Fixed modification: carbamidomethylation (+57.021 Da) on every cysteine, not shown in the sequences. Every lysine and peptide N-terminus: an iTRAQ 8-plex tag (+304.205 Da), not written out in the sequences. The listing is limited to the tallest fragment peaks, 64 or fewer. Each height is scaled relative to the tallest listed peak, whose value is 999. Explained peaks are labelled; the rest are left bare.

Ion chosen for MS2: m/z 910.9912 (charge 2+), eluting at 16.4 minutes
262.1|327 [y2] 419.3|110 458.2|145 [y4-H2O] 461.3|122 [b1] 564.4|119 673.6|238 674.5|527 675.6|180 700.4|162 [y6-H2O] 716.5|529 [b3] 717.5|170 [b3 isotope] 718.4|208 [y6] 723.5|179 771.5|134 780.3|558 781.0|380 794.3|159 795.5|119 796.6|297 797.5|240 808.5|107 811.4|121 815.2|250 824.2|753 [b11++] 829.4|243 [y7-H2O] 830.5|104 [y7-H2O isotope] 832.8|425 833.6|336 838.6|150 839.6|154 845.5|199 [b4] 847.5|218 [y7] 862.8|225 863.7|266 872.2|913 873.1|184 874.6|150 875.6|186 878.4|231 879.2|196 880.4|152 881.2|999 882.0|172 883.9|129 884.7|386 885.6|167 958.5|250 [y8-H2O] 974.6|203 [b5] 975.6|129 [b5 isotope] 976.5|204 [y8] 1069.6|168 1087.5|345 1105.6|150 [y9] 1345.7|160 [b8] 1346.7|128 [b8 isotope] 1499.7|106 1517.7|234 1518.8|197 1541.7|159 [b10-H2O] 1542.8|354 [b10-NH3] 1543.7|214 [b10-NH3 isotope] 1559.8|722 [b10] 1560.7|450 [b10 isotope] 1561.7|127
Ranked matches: {"RVREEEIEVDSR": "99%"}
Modifications: only the fixed ones; Molecular formula: C68[13C]7H129N24[15N]O27; Theoretical neutral mass: 1819.9695 Da; Mass error: -0.9 ppm; Backbone bonds with an ion: 8 of 11; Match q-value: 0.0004; Protein: Nucleolar and coiled-body phosphoprotein 1 (Nolc1, P41777); Residues: 632-643; Measured neutral mass: 1819.968 Da

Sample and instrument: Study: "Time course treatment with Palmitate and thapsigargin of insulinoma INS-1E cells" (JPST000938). Derived from Rattus rattus. The sample: material: INS-1E insulinoma cells; strain: INS-1E. The protein sample was treated with trypsin for digestion. Fragmentation: CID; instrument: LTQ Orbitrap Velos. The fragment scans are low resolution (about ±0.5 m/z).